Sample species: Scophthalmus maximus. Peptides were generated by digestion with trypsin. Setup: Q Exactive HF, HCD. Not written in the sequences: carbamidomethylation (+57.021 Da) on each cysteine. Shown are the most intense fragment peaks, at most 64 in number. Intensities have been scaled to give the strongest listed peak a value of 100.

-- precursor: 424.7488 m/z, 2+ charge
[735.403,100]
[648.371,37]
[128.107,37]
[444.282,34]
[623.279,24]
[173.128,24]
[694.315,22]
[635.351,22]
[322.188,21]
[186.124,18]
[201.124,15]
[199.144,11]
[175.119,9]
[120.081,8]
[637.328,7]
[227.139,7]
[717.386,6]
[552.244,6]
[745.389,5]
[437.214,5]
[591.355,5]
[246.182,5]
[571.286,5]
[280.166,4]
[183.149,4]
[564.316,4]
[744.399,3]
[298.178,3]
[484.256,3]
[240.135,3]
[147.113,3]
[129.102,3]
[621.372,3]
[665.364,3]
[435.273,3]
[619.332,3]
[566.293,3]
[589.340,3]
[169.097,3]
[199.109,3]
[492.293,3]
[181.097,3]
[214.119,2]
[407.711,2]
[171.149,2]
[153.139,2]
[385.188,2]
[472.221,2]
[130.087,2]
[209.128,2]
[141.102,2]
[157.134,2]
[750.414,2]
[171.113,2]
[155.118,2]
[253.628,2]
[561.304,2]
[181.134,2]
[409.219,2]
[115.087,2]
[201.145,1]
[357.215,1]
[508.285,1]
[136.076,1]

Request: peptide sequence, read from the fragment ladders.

Precursor record: m/z 424.7488 | charge 2+ | neutral mass 847.483 Da.

Series: y; read from: C-terminus; start: water plus a proton (19.018):
y1 147.113: +128.095 = K
y2 246.182: +99.069 = V
y4 444.282: +198.100 = perhaps P + T (order unknown)
y5 591.355: +147.073 = F
y6 648.371: +57.016 = G
y7 735.403: +87.032 = S
Remainder from the last y ion to MH+: 113.09 = L/I

These singly charged ions give only part of the sequence: LSGF{198.100}VK. L is written for L/I.

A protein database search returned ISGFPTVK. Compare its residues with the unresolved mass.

- PT: calculated 198.100, observed 198.100
Total: 847.480 Da calculated, 847.483 Da from the precursor.

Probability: 99%
Identified fragments: 147.113 -> y(1); 246.182 -> y(2); 444.282 -> y(4); 591.355 -> y(5); 648.371 -> y(6); 735.403 -> y(7); 201.124 -> b(2); 129.102 -> y(1)-18; 130.087 -> y(1)-17; 240.135 -> b(3)-18; 484.256 -> b(5)-18; 173.128 -> a(2); 171.113 -> int. PT-28; 181.097 -> int. PT-18; 199.109 -> int. PT; 280.166 -> int. PTV-18; 298.178 -> int. PTV; 120.081 -> imm. F